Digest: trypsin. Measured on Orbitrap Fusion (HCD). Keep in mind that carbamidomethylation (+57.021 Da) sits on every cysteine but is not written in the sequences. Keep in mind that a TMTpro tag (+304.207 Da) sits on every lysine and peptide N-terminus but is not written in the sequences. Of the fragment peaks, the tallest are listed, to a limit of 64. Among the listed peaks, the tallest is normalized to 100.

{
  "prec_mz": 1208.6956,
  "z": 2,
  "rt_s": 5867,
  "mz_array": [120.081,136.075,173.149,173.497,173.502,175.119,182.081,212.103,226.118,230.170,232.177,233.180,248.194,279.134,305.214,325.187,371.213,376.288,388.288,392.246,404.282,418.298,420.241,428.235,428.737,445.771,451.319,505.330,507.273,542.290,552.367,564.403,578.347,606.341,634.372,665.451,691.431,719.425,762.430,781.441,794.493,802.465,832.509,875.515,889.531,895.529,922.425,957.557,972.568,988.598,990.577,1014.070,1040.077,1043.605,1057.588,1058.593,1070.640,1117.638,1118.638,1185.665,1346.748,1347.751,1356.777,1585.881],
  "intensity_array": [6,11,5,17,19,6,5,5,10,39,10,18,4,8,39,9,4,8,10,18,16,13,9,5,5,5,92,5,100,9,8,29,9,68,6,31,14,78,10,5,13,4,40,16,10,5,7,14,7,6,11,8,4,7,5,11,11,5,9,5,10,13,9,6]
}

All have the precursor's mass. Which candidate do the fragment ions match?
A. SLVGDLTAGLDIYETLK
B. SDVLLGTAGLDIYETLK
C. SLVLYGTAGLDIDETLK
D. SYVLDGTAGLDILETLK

B, SDVLLGTAGLDIYETLK. Per candidate, the matched b and y ions number 13 for A, 16 for B, 6 for C and 5 for D.

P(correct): 99%
Peak labels:
  451.32 y1
  564.40 y2
  665.45 y3
  794.49 y4
  957.56 y5
  1070.64 y6
  1185.67 y7
  392.25 b1
  507.27 b2
  606.34 b3
  719.43 b4
  832.51 b5
  889.53 b6
  990.58 b7
  1118.64 b9
  1346.75 b11
  972.57 b7-18
  1043.61 b8-18
  578.35 a3
  691.43 a4
  136.08 immonium Y
  305.21 intact tag
  1347.75 b11 isotope